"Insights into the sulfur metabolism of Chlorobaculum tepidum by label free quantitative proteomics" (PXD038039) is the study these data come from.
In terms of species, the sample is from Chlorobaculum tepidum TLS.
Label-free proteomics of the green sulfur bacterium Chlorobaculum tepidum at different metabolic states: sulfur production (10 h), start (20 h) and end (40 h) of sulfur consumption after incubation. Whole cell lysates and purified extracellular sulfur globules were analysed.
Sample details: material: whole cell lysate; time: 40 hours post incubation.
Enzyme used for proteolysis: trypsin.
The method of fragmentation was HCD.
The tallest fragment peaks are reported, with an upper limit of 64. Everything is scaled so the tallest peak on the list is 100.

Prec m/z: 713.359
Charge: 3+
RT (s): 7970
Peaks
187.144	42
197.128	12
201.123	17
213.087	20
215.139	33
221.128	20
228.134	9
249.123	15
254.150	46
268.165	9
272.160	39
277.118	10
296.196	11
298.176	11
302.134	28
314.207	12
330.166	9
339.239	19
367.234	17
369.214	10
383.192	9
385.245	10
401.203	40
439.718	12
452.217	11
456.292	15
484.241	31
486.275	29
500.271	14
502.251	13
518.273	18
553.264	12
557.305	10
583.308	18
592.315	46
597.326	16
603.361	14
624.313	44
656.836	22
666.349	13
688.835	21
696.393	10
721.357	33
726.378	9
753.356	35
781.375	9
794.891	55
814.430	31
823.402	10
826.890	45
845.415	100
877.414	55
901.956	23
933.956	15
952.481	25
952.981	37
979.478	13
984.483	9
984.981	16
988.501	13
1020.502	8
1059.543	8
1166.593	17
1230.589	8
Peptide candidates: {"VATLTFEEPDM(+15.99)ERFPALR": "99%"}
Chemical formula: C95H148N24O30S
Monoisotopic mass: 2137.0514 Da
Matched intensity: 57%
Cleavages seen: 11 of 17
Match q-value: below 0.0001
Protein match: 1-deoxy-D-xylulose 5-phosphate reductoisomerase (dxr, Q8KG43)
Protein positions: 290-307
Species: Chlorobaculum tepidum
Residues whose order the peaks leave open: V1-A2, M11-R13, P15-R18
Matched peaks:
- 456.29: y4+
- 603.36: y5+
- 518.27: y8++
- 624.31: y10++
- 688.84: y11++
- 753.36: y12++
- 826.89: y13++
- 877.41: y14++
- 933.96: y15++
- 984.48: y16++
- 272.16: b3+
- 385.25: b4+
- 988.50: b9+
- 486.28: y8-CH4SO++
- 1230.59: y10-NH3+
- 592.32: y10-CH4SO++
- 656.84: y11-CH4SO++
- 721.36: y12-CH4SO++
- 794.89: y13-CH4SO++
- 845.42: y14-CH4SO++
- 901.96: y15-CH4SO++
- 952.48: y16-CH4SO++
- 254.15: b3-H2O+
- 367.23: b4-H2O+
- 952.98: y16-CH4SO++ 13C
- 984.98: y16++ 13C